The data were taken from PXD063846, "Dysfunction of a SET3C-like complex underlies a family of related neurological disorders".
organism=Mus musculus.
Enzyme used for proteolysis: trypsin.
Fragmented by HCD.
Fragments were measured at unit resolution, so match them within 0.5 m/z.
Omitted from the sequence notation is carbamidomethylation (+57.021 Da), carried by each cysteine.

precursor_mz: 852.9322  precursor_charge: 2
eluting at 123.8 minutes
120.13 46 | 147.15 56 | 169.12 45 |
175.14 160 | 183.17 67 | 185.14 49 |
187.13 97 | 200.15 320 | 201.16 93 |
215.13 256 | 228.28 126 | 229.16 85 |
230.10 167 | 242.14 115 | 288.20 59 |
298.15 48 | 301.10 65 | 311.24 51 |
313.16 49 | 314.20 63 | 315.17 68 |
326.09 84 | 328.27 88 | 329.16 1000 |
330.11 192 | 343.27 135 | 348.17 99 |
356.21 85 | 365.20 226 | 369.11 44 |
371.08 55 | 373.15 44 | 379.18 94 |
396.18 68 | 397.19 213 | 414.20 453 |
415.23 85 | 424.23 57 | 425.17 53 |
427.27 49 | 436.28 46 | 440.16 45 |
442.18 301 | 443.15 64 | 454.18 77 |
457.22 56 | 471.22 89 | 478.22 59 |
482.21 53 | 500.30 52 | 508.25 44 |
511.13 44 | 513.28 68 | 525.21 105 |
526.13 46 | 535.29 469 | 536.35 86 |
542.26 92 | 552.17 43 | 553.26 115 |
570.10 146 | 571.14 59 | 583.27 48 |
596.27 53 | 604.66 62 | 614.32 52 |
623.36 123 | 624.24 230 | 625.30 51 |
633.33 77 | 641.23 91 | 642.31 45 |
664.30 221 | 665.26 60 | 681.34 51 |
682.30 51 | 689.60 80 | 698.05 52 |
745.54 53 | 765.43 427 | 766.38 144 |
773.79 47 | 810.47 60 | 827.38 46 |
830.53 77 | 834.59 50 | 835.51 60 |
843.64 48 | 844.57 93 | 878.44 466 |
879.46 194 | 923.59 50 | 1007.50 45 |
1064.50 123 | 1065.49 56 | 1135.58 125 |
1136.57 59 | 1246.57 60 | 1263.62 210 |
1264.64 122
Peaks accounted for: [(175.14, "y1"), (187.13, "a2"), (215.13, "b2"), (301.10, "a3"), (311.24, "b3-18"), (329.16, "b3"), (348.17, "y2-17"), (365.20, "y2"), (414.20, "a4"), (424.23, "b4-18"), (442.18, "b4"), (443.15, "b4 M+1"), (478.22, "y3"), (535.29, "y4"), (536.35, "y4 M+1"), (542.26, "a5"), (552.17, "b5-18"), (553.26, "b5-17"), (623.36, "b6-18 or y11-18^2"), (624.24, "b6-17"), (625.30, "b6-17 M+1"), (641.23, "b6"), (642.31, "b6 M+1"), (664.30, "y5"), (665.26, "y5 M+1"), (681.34, "b7-17"), (765.43, "y6"), (766.38, "y6 M+1"), (827.38, "b8"), (878.44, "y7"), (879.46, "y7 M+1"), (1007.50, "y8"), (1064.50, "y9"), (1065.49, "y9 M+1"), (1135.58, "y10"), (1136.57, "y10 M+1"), (1246.57, "y11-17"), (1263.62, "y11"), (1264.64, "y11 M+1")]
Candidates:
#1 VDNIQAGELTEGIW[Trp->Kynurenin]R (90%)
Molecular formula: C73H117N21O26
Theoretical neutral mass: 1703.8479 Da
Backbone bonds with an ion: 13 of 14
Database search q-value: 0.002
Protein: FACT complex subunit SSRP1 (Ssrp1, Q08943)
Taxon: Mus musculus
Order not shown by the fragments: V1-D2